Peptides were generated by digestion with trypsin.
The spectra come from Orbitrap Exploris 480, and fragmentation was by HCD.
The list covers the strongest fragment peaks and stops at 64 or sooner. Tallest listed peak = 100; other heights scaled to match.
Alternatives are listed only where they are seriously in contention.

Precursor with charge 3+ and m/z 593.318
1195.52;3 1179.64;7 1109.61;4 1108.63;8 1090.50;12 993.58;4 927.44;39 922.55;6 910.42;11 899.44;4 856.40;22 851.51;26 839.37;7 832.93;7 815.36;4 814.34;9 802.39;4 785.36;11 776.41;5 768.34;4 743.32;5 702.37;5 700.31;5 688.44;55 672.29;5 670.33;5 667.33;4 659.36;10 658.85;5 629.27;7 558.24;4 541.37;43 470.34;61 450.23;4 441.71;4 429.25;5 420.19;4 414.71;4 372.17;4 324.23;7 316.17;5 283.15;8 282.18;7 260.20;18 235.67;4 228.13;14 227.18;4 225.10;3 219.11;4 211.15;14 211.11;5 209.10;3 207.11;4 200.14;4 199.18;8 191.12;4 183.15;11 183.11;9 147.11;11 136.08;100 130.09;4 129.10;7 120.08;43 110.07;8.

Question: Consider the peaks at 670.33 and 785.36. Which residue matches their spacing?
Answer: The separation is 115.03, consistent with aspartate (D) at residue mass 115.03.

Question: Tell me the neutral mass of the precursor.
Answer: 1776.932 Da, from (m/z − 1.00728) × 3.

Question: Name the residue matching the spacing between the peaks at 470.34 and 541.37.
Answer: The peaks are 71.03 apart, matching alanine (A) with residue mass 71.04.

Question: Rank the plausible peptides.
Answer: LNFSHADAAYFAPIIK
Confidence: 99%

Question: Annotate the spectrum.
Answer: y(1) at 147.11, y(2) at 260.20, y(4) at 470.34, y(4)^2+ at 235.67, y(5) at 541.37, y(6) at 688.44, y(7) at 851.51, y(8) at 922.55, y(9) at 993.58, y(11) at 1179.64, y(12)^2+ at 658.85, y(13)^2+ at 702.37, y(15)^2+ at 832.93, b(2) at 228.13, b(6) at 670.33, b(7) at 785.36, b(8) at 856.40, b(9) at 927.44, b(10) at 1090.50, y(1)-H2O at 129.10, y(1)-NH3 at 130.09, b(2)-NH3 at 211.11, b(7)-NH3 at 768.34, b(8)-NH3 at 839.37, b(8)-NH3^2+ at 420.19, b(9)-NH3 at 910.42, a(2) at 200.14, a(9) at 899.44, internal PI-CO at 183.15, internal FA-CO at 191.12, internal II-CO at 199.18, internal HA at 209.10, internal PI at 211.15, internal FA at 219.11, internal SH at 225.10, internal II at 227.18, internal API at 282.18, internal FAP at 316.17, internal PII at 324.23, internal FSH at 372.17, internal FAPI at 429.25, imm(H) at 110.07, imm(F) at 120.08, imm(Y) at 136.08

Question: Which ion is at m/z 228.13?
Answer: The signal at m/z 228.13 is annotated b(2): the first 2 residues (LN), charge 1+.

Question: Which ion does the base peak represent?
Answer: m/z 136.08 is assigned as imm(Y), that is, the immonium ion of tyrosine.